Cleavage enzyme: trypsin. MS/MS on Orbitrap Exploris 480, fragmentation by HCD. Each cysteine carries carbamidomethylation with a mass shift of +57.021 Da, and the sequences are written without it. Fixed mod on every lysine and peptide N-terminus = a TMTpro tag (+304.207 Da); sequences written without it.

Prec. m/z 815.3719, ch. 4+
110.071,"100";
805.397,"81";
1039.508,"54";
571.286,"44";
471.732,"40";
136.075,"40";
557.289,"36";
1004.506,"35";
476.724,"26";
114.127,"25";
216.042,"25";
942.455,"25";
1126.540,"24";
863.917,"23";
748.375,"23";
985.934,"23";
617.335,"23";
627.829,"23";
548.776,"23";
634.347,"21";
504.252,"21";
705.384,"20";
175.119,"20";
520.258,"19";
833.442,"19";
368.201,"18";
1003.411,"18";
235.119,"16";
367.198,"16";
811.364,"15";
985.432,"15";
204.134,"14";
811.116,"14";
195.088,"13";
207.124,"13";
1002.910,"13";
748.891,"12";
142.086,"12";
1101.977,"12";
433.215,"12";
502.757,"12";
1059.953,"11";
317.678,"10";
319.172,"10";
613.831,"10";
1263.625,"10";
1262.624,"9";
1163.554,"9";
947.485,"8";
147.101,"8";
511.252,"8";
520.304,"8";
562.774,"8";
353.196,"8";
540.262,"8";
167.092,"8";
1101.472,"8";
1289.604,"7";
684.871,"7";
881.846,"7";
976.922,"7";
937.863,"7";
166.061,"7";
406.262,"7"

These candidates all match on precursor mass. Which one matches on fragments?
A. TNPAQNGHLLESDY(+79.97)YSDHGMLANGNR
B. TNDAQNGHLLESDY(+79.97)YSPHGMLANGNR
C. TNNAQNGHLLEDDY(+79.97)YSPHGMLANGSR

C. A count of matched b and y ions gives 3 for A, 4 for B and 27 for C.

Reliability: 0.98
Matched peaks: 110.071 -> imm. H, 805.397 -> y8, 1039.508 -> y10, 571.286 -> b8++, 471.732 -> y9++, 136.075 -> imm. Y, 1004.506 -> b7, 216.042 -> imm. Y(ph), 942.455 -> y9, 1126.540 -> y11, 863.917 -> b13++, 748.375 -> y7, 985.934 -> b14++ isotope, 617.335 -> y6, 627.829 -> b9++, 634.347 -> b3, 504.252 -> y5, 705.384 -> b4, 175.119 -> y1, 520.258 -> y10++, 833.442 -> b5, 1003.411 -> y17++ isotope, 235.119 -> int. PH, 811.364 -> precursor-NH3++++ isotope, 985.432 -> b14++, 811.116 -> precursor-NH3++++, 195.088 -> int. GH, 207.124 -> int. PH-CO, 1002.910 -> y17++, 748.891 -> b11++, 1101.977 -> b16-NH3++, 433.215 -> y4, 319.172 -> y3, 947.485 -> b6, 511.252 -> y10-H2O++, 520.304 -> b2, 562.774 -> b8-NH3++, 167.092 -> int. GH-CO, 1101.472 -> b16-H2O++, 1289.604 -> y12, 881.846 -> y15++, 976.922 -> b14-NH3++, 937.863 -> y16-NH3++, 406.262 -> b1